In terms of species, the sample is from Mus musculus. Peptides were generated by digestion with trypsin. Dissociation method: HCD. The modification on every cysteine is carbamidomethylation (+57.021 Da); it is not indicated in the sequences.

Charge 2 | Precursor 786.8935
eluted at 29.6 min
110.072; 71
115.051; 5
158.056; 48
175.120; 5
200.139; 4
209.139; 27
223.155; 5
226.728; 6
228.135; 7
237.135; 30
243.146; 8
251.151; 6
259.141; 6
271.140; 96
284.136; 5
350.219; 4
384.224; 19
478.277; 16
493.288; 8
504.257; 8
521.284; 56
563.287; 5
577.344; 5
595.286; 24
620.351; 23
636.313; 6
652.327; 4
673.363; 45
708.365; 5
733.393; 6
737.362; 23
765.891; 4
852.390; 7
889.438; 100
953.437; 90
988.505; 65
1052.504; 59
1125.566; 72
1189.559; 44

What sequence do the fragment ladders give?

Since the precursor at m/z 786.8935 has charge 2+, its neutral mass is 1571.772 Da.

y series, read from the C-terminus, starting from water plus a proton (19.018):
y1 175.120: +156.102 = R
y ion 636.313: +461.193 = a gap (residues unknown)
y ion 737.362: +101.049 = T
y ion 852.390: +115.028 = D
y ion 953.437: +101.047 = T
y ion 1052.504: +99.067 = V
y ion 1189.559: +137.055 = H
Last y ion to MH+: 383.22 = a gap (residues unknown)

From the N-terminus, the b series, with one proton (1.007) as its origin:
b1 158.056: +157.049 = N with the terminal +43.01
b2 271.140: +113.084 = L/I
b3 384.224: +113.084 = L/I
b4 521.284: +137.060 = H
b5 620.351: +99.067 = V

These singly charged ions give only part of the sequence: [+43.0058]-NLLHVTDT[461.193 Da]R. Any L could be I.

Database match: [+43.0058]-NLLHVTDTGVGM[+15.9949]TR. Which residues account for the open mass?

- GVGM[+15.9949]T: calculated 461.194, observed 461.193
Calculated mass 1571.773 Da; observed 1571.772 Da.

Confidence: 0.90
Peaks accounted for: 175.120 = y1, 636.313 = y6, 737.362 = y7, 852.390 = y8, 953.437 = y9, 1052.504 = y10, 1189.559 = y11, 595.286 = y11++, 708.365 = y13++, 158.056 = b1, 271.140 = b2, 384.224 = b3, 521.284 = b4, 620.351 = b5, 259.141 = y2-NH3, 673.363 = y7-CH4SO, 889.438 = y9-CH4SO, 988.505 = y10-CH4SO, 1125.566 = y11-CH4SO, 563.287 = y11-CH4SO++, 504.257 = b4-NH3, 243.146 = a2, 493.288 = a4, 209.139 = internal-HV-CO, 223.155 = internal-LH-CO, 237.135 = internal-HV, 251.151 = internal-LH, 350.219 = internal-LHV, 110.072 = immonium H